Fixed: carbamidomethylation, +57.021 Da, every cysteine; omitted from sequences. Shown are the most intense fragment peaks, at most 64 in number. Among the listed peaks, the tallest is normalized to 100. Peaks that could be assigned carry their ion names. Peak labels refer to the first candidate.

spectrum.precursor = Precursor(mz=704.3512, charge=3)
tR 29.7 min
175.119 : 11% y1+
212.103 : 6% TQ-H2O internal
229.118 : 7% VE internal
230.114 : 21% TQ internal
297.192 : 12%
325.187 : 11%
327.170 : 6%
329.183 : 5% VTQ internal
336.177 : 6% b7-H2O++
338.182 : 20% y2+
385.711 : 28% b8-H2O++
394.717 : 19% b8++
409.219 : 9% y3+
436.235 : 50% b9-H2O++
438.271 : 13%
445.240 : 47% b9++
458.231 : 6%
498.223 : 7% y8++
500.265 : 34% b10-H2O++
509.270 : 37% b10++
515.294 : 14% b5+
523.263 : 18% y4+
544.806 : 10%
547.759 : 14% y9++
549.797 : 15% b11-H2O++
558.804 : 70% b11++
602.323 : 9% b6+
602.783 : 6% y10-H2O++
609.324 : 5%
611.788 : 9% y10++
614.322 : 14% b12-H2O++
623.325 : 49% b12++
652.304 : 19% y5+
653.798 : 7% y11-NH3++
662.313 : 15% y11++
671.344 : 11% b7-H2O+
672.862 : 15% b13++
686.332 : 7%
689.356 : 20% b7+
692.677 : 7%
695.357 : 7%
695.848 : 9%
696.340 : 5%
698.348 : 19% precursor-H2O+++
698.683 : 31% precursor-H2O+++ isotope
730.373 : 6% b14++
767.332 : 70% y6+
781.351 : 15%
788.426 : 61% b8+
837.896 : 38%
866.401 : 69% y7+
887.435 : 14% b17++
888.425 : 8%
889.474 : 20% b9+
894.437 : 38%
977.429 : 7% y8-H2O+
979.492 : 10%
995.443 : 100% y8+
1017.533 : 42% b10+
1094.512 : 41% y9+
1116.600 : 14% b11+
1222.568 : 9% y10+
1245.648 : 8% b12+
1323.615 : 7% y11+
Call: RASTVSSVTQVEVDENAYR (secure, 99%)
Modified residues: none | Matched intensity: 84% | Observed mass: 2110.032 Da

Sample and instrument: Recorded for this sample: run type: standard. The data were collected using HCD fragmentation. These are synthetic peptides, not a digest.